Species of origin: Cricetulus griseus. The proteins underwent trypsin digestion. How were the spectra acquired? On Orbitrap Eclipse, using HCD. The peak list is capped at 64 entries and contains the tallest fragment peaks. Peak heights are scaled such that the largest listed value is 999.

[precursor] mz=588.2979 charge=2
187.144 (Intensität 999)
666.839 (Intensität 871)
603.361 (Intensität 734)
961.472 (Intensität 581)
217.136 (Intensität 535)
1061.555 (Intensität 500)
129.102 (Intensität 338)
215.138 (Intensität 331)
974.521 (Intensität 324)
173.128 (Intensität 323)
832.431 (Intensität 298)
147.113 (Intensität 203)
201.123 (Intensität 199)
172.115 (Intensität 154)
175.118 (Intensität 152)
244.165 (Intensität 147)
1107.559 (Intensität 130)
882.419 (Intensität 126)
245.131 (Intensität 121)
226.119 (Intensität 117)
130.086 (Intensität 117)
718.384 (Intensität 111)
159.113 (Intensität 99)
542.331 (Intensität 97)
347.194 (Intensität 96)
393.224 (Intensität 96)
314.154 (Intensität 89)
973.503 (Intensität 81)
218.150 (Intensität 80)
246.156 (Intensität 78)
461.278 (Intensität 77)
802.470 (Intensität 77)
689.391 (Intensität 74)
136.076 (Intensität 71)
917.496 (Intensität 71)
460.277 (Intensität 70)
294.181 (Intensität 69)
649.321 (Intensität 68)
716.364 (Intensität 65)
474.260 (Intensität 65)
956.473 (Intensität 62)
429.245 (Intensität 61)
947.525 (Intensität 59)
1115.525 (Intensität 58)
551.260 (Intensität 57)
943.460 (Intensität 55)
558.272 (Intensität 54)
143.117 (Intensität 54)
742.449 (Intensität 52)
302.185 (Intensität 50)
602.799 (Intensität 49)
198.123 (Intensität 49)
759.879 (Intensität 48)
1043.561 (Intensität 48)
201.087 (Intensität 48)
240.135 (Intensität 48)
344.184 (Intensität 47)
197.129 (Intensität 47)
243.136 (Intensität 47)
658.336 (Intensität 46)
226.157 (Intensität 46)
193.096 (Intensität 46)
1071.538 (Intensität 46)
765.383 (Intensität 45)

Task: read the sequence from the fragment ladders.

The neutral mass calculated from the precursor m/z 588.2979 and charge 2+ is 1174.581 Da.

The y ions, taken from the C-terminus, build up from water plus a proton (19.018):
y1 175.118: +156.100 = R
y2 246.156: +71.038 = A
y3 393.224: +147.068 = F
y5 603.361: +210.137 = a gap (could be L/I + P, in either order)
y6 718.384: +115.023 = D
y7 832.431: +114.047 = N
y8 961.472: +129.041 = E
From: last y ion; to: whole peptide (MH+); difference: 214.12 = a gap (could be L/I + T, in either order)

The b ladder begins at 1.007 (a proton) and is read from the N-terminus:
b2 215.138: +214.131 = a gap (could be L/I + T, in either order)
b3 344.184: +129.046 = E

What the steps support is [gap 214.131]END[gap 210.137]FAR; they leave the rest open.

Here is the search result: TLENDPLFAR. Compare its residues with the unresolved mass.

The gap of 214.131 is TL, calculated 214.132.
The gap of 210.137 is PL, calculated 210.137.
Total: 1174.598 Da calculated, 1174.581 Da from the precursor.

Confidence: good
What each peak is:
- 175.118: y1
- 187.144: a2
- 197.129: b2-H2O
- 215.138: b2
- 246.156: y2
- 302.185: y5^2+
- 344.184: b3
- 393.224: y3
- 603.361: y5
- 718.384: y6
- 765.383: b7-H2O
- 832.431: y7
- 943.460: y8-H2O
- 961.472: y8